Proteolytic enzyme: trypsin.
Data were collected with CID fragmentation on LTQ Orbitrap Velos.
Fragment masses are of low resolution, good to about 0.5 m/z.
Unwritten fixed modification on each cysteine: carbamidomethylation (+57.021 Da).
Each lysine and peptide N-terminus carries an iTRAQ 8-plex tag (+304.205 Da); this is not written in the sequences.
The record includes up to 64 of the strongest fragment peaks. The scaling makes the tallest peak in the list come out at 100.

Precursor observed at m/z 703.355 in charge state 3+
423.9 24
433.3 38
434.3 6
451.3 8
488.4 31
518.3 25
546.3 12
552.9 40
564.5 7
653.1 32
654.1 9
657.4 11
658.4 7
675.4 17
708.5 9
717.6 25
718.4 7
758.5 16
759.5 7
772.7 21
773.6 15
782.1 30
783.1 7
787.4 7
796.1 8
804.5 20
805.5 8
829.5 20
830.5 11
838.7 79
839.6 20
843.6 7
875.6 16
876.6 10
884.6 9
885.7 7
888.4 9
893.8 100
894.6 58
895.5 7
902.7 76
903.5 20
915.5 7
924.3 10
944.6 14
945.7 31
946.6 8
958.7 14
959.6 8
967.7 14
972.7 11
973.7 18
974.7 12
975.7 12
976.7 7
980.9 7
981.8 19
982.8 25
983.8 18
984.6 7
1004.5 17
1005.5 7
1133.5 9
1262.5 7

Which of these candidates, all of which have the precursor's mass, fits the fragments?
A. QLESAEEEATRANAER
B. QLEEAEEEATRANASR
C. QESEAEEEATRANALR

B, peptide QLEEAEEEATRANASR.

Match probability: 99%
Annotation: 423.9: y_8^2+; 433.3: b_1; 434.3: b_1 M+1; 488.4: y_9^2+; 518.3: y_5; 546.3: b_2; 552.9: y_10^2+; 653.1: y_12^2+; 657.4: y_6-NH3 or b_3-H2O; 675.4: b_3; 717.6: y_13^2+; 758.5: y_7-NH3; 759.5: y_7-NH3 M+1; 782.1: y_14^2+; 796.1: b_11^2+; 804.5: b_4; 805.5: b_4 M+1; 829.5: y_15-H2O^2+ or y_8-NH3; 838.7: y_15^2+; 875.6: b_5; 876.6: b_5 M+1; 888.4: b_13^2+; 924.3: b_14^2+; 958.7: b_15-H2O^2+; 967.7: b_15^2+; 1004.5: b_6; 1005.5: b_6 M+1; 1133.5: b_7; 1262.5: b_8